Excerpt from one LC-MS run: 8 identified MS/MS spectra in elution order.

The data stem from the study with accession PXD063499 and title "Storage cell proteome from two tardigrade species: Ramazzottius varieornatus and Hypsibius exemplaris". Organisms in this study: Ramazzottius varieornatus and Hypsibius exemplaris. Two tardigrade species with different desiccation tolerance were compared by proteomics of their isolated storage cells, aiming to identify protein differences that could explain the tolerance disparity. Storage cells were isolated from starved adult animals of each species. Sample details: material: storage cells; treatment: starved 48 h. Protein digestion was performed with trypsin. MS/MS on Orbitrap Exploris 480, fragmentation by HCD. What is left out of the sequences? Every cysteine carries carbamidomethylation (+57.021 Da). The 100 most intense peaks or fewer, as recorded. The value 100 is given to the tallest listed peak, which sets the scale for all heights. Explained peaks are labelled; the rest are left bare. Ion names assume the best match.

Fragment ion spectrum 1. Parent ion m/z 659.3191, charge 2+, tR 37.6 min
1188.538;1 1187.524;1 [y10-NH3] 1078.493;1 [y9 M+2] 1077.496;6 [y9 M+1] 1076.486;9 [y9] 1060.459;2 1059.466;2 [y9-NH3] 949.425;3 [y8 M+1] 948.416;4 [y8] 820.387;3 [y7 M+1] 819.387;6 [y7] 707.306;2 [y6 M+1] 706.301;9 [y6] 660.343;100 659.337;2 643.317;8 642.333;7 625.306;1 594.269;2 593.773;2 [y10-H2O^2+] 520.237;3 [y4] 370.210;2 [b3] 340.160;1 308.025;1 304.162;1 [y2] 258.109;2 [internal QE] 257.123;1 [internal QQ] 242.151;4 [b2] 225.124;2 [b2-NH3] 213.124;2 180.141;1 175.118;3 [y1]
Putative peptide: LQQELGESEER
Chance of being right: 99%
PTMs: none; Formula: C53H88N16O23; Bond coverage: 7 of 10

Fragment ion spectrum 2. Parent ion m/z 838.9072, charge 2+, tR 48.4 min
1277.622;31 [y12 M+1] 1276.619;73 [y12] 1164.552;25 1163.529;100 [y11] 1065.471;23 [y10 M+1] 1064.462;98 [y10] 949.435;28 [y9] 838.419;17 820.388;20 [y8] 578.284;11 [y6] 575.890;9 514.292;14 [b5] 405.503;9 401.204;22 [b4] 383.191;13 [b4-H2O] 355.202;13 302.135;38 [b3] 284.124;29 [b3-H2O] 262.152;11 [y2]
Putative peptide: ETAVLVDEQNSSAASR
Chance of being right: 99%
PTMs: none; Formula: C67H113N21O29; Bond coverage: 8 of 15

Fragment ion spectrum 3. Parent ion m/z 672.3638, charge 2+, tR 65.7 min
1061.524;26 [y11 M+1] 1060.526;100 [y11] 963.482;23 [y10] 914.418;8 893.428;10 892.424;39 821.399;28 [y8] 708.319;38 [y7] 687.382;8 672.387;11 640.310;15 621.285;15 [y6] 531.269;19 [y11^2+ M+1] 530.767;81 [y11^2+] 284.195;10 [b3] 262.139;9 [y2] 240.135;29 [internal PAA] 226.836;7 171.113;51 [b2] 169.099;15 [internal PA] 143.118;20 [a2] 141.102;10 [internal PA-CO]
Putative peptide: VALPAALSGTSNDK
Chance of being right: 99%
PTMs: none; Formula: C57H98N16O21; Bond coverage: 7 of 13

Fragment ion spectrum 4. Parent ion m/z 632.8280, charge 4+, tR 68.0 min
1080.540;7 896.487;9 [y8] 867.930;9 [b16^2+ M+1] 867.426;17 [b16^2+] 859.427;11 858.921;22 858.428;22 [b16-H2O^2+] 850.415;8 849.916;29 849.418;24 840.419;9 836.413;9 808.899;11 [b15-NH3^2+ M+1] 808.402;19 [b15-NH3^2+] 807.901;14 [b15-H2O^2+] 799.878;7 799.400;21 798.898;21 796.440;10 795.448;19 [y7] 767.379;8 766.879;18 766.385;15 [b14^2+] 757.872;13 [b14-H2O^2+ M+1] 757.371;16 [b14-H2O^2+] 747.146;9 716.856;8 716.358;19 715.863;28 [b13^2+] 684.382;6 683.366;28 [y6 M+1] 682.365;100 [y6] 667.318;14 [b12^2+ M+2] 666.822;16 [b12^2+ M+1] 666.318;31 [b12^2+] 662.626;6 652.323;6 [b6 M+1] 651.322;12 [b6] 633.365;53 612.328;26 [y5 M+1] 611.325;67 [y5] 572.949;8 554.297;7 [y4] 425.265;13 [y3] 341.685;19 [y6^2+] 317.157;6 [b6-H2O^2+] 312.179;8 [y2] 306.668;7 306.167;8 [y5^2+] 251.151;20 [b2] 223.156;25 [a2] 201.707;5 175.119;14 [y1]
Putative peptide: HIGQSQITVDHDVTTTIAGEIHR
Chance of being right: 99%
PTMs: none; Formula: C107H174N34O37; Bond coverage: 13 of 22

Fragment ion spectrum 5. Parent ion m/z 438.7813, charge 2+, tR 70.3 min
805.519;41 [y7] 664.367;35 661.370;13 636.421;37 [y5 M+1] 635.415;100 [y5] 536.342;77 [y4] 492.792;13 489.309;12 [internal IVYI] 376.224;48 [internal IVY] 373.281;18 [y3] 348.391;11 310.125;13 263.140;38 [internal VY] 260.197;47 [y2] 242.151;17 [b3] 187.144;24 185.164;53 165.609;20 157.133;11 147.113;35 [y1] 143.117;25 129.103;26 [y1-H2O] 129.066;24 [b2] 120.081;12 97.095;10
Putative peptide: AGIVYIIK
Chance of being right: 99%
PTMs: none; Formula: C43H73N9O10; Bond coverage: 7 of 7

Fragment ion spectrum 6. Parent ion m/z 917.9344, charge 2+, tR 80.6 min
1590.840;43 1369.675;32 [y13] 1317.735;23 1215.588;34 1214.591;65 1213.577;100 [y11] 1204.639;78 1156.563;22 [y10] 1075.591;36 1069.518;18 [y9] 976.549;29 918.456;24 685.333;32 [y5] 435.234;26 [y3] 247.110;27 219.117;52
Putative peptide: GGYSTGVGSGLVDSYPYR
Chance of being right: 90%
PTMs: none; Formula: C81H119N21O28; Bond coverage: 6 of 17

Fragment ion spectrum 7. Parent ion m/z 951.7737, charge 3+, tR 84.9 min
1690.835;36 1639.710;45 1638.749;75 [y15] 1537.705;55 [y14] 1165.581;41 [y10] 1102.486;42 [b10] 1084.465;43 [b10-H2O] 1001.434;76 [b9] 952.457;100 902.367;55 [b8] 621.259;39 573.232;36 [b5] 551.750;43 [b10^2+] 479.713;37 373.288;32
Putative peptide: RDEGDSNQVTITGDEANVYEAEAELK
Chance of being right: 90%
PTMs: none; Formula: C117H185N33O50; Bond coverage: 7 of 25

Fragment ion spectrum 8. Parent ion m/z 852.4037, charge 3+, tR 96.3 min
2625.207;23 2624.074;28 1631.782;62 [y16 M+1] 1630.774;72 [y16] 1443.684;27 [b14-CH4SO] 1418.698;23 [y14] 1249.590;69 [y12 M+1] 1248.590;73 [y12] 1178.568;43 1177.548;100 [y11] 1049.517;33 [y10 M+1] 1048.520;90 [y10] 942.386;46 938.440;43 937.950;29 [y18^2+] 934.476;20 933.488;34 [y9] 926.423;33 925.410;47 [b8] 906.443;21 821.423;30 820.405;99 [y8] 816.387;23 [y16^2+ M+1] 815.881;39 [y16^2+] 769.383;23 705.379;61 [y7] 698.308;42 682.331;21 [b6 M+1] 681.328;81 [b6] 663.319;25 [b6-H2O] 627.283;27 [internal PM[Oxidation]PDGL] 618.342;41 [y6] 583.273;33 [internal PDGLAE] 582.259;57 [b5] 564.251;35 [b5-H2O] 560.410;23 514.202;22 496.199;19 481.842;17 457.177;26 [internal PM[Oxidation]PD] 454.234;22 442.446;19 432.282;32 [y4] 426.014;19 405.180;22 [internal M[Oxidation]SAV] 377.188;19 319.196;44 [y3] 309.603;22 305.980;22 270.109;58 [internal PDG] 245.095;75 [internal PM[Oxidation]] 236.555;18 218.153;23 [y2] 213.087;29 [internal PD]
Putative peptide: LYM[Oxidation]SAVPM[Oxidation]PDGLAEDIDSGEITAK
Chance of being right: 99%
PTMs: oxidation on M3 and oxidation on M8; Formula: C109H175N25O41S2; Bond coverage: 14 of 23